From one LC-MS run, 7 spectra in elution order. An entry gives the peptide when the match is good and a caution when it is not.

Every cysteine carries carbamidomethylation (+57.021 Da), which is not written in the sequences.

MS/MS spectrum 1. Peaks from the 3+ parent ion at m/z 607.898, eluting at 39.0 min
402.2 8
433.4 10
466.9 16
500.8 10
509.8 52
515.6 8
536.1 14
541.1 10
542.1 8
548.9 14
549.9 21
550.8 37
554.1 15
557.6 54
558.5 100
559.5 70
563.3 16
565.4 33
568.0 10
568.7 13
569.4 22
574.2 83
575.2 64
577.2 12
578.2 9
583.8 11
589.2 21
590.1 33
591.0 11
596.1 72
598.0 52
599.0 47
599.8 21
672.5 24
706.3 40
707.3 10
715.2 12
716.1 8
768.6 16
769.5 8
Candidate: ESS[+79.9663]DSTNTTIEDEDAK
How sure: 10%
Not ruled out: ESSDS[+79.9663]TNTTIEDEDAK, 10%; ESSDSTNT[+79.9663]TIEDEDAK, 10%; ES[+79.9663]SDSTNTTIEDEDAK, 10%
The site of the modification is ambiguous.
Annotated peaks under the best match:
509.8: b10-H3PO4^2
558.5: b10^2
568.7: y10^2
574.2: b11-H3PO4^2
577.2: y5
589.2: b6-H3PO4
706.3: y6
707.3: y6 M+1

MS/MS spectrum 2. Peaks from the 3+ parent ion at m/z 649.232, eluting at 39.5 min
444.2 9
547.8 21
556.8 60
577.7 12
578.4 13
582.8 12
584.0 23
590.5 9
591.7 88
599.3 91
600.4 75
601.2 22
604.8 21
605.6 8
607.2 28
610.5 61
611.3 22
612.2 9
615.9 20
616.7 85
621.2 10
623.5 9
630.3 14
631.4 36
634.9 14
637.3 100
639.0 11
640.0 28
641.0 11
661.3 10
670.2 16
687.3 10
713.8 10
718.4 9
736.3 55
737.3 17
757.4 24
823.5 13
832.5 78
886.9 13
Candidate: ESSES[+79.9663]TNTT[+79.9663]IEDEDTK
How sure: 10%
Not ruled out: ESSES[+79.9663]TNT[+79.9663]TIEDEDTK, 10%; ESSEST[+79.9663]NTT[+79.9663]IEDEDTK, 10%; ESSEST[+79.9663]NT[+79.9663]TIEDEDTK, 10%
The site of the modification is ambiguous.
Annotated peaks under the best match:
556.8: b10-H3PO4^2
607.2: y5
616.7: precursor-H3PO4^3
621.2: b11-H3PO4^2
623.5: y10^2
670.2: b11^2
736.3: y6
737.3: y6 M+1
757.4: y12^2

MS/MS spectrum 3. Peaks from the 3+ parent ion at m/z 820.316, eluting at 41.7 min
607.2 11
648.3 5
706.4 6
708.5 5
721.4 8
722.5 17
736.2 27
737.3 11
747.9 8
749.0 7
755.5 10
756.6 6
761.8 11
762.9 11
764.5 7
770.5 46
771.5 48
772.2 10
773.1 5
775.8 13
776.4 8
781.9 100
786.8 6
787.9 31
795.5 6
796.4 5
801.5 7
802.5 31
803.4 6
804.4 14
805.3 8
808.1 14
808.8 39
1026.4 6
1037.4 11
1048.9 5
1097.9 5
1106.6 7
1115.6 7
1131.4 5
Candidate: NDGVKES[+79.9663]SESTNT[+79.9663]TIEDEDTK
How sure: 15%
Not ruled out: NDGVKES[+79.9663]SES[+79.9663]TNTTIEDEDTK, 15%; NDGVKES[+79.9663]SESTNTT[+79.9663]IEDEDTK, 10%; NDGVKES[+79.9663]SEST[+79.9663]NTTIEDEDTK, 10%
The site of the modification is ambiguous.
Annotated peaks under the best match:
607.2: y5
706.4: b13-H3PO4^2
736.2: y6
737.3: y6 M+1
755.5: b13^2
776.4: y14-H3PO4^2 or y20-H2O^3
781.9: y13^2
787.9: precursor-H3PO4^3
1026.4: b9
1037.4: y17^2
1048.9: b18^2
1115.6: y19^2
1131.4: y9

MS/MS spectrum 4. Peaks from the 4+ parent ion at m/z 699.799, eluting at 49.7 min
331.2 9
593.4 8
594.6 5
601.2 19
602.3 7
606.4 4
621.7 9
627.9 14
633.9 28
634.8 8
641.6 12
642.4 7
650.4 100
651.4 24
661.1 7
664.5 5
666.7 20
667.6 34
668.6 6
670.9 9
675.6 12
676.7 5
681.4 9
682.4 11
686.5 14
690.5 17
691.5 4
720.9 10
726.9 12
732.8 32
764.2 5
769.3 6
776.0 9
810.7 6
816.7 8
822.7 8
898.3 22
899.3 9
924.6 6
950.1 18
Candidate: EAAEAEPAEPSS[+79.9663]PAAEAEGASASSTSSPK
How sure: 50%
Not ruled out: EAAEAEPAEPS[+79.9663]SPAAEAEGASASSTSSPK, 10%; EAAEAEPAEPSSPAAEAEGAS[+79.9663]ASSTSSPK, 10%; EAAEAEPAEPSSPAAEAEGASAS[+79.9663]STSSPK, 5%
The site of the modification is ambiguous.
Annotated peaks under the best match:
331.2: y3
601.2: b6
602.3: b6 M+1
606.4: y6
675.6: precursor-H3PO4^4
681.4: y15-H2O^2
690.5: y15^2
764.2: y8
769.3: b8
898.3: b9
899.3: b9 M+1
924.6: b20-H3PO4^2
950.1: y20^2

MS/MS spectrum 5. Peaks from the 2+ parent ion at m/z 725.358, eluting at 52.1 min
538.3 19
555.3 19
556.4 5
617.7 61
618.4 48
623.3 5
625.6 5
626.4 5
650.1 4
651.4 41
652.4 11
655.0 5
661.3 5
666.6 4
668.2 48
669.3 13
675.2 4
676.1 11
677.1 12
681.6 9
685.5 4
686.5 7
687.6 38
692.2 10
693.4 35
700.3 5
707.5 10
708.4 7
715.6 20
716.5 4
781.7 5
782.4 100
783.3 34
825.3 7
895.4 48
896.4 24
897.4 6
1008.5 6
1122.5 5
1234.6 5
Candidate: GAAQNIIPAS[+79.9663]TGAAK
How sure: 70%
Not ruled out: GAAQNIIPAST[+79.9663]GAAK, 25%
The site of the modification is ambiguous.
Annotated peaks under the best match:
538.3: b6-NH3
555.3: b6
556.4: b6 M+1
651.4: b7-NH3
652.4: b7-NH3 M+1
661.3: y13^2
782.4: y8
783.3: y8 M+1
895.4: y9
896.4: y9 M+1
1008.5: y10
1122.5: y11

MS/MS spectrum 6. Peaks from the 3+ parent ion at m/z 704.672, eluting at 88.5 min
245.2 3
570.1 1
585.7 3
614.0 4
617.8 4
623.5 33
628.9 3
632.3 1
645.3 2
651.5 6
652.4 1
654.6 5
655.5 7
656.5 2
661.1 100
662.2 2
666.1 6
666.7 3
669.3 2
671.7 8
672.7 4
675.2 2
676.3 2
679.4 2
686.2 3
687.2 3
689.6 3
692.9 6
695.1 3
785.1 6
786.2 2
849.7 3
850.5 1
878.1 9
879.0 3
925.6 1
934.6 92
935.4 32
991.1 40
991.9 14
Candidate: S[+79.9663]RRESPESEGPIYEGLIL
How sure: 70%
Not ruled out: SRRES[+79.9663]PESEGPIYEGLIL, 15%
The site of the modification is ambiguous.
Annotated peaks under the best match:
245.2: y2
623.5: b16^3
654.6: b12-H3PO4^2
661.1: b17^3
785.1: b13^2
849.7: b14^2
878.1: b15^2
934.6: b16^2
991.1: b17^2

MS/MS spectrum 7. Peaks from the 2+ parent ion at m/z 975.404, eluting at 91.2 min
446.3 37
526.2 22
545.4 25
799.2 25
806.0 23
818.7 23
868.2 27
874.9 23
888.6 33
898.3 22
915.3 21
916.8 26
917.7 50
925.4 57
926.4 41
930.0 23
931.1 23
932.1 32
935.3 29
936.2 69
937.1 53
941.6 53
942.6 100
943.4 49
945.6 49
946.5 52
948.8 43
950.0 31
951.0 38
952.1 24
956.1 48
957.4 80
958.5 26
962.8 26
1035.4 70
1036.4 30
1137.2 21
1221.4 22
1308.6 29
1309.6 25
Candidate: ESS[+79.9663]EESGEFDDLVSALR
How sure: 45%
Not ruled out: ES[+79.9663]SEESGEFDDLVSALR, 40%; ESSEES[+79.9663]GEFDDLVSALR, 5%
The site of the modification is ambiguous.
Annotated peaks under the best match:
446.3: y4
545.4: y5
818.7: y15-H3PO4^2
888.6: y8
915.3: b8
1035.4: y9
1036.4: y9 M+1
1308.6: y12
1309.6: y12 M+1

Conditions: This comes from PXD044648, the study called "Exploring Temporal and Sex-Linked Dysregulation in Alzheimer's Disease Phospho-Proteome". The sample was obtained from Mus musculus. The sample: material: hippocampus; time: 9 months of age; extract: TiO2-enriched phosphopeptides. The sample was digested using trypsin. MS2 spectra: CID, acquired on LTQ Orbitrap Elite. Fragment tolerance: 0.5 m/z.